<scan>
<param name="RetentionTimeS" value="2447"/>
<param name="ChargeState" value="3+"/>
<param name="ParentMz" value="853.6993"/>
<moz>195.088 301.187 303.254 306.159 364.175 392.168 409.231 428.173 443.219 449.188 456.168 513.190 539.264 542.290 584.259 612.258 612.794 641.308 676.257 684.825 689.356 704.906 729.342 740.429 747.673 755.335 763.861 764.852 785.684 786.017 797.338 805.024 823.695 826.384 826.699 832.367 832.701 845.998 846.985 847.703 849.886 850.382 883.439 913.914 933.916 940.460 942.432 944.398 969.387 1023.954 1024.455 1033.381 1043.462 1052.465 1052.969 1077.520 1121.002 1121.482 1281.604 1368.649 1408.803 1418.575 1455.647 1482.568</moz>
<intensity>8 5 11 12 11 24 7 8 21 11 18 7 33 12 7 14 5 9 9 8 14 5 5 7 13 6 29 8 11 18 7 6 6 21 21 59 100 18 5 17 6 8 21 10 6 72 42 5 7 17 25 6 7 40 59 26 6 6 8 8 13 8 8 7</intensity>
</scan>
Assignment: GM[Oxidation]GGHGYGGAGDASSGFHGGHFVHMR
Estimated confidence: 99%
Elemental formula: C108H151N37O33S2 | Mass error: +1.7 ppm | Share of listed intensity explained: 81% | Cleavages seen: 18 of 25 | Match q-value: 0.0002 | From protein: Heterogeneous nuclear ribonucleoprotein H3 (HNRNPH3, P31942) | Species: Homo sapiens | Residues whose order the peaks leave open: G1-M2, G9-A10, G11-D12, A13-S14, G20-H21, M25-R26
Identified fragments:
306.159 → y2
443.219 → y3
542.290 → y4
689.356 → y5
883.439 → y7
940.460 → y8
1077.520 → y9
539.264 → y9(2+)
612.794 → y10(2+)
1281.604 → y11
641.308 → y11(2+)
1368.649 → y12
684.825 → y12(2+)
763.861 → y14(2+)
849.886 → y16(2+)
913.914 → y18(2+)
942.432 → y19(2+)
1023.954 → y20(2+)
1052.465 → y21(2+)
1121.002 → y22(2+)
785.684 → y24(3+)
456.168 → b5
513.190 → b6
676.257 → b7
1033.381 → b12
1482.568 → b17
933.916 → y19-NH3(2+)
1043.462 → y21-H2O(2+)
392.168 → b5-CH4SO
449.188 → b6-CH4SO
612.258 → b7-CH4SO
797.338 → b10-CH4SO
969.387 → b12-CH4SO
1418.575 → b17-CH4SO
428.173 → a5
832.367 → prec-CH4SO(3+)
847.703 → prec-H2O(3+)
195.088 → internal GH
786.017 → y24(3+)+i
832.701 → prec-CH4SO(3+)+i
850.382 → y16(2+)+i
1024.455 → y20(2+)+i
1052.969 → y21(2+)+i

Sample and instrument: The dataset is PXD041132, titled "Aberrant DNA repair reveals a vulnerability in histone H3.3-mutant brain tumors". The sample comes from Homo sapiens. Recorded for this sample: strain: U2OS; material: cells (histone gel bands from total extract). The digestion used trypsin. Instrument and fragmentation method: Q Exactive HF, HCD.